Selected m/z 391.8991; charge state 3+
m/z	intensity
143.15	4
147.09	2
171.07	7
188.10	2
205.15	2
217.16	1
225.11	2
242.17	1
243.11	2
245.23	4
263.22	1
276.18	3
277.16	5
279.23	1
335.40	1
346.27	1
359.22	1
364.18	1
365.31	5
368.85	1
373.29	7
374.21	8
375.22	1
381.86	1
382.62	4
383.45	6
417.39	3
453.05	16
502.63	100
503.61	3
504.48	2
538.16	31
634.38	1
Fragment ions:
* 417.39 = y8^2
* 453.05 = y9^2
* 502.63 = y10^2
* 538.16 = y11^2
* 171.07 = b2
* 143.15 = a2
Candidate: VAVAALSDKTAK [0.99]
Modified residues: none; Elemental formula: C51H92N14O17; Monoisotopic mass: 1172.6765 Da; Error: -0.9 ppm; Neutral mass: 1172.675 Da; Order taken from the database: A5-K12

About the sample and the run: Taxon: Bacteroides thetaiotaomicron. Recorded for this sample: strain: 3731. Peptides were generated by digestion with trypsin. Spectra from LTQ Orbitrap Classic. The fragment scans are low resolution (about ±0.5 m/z).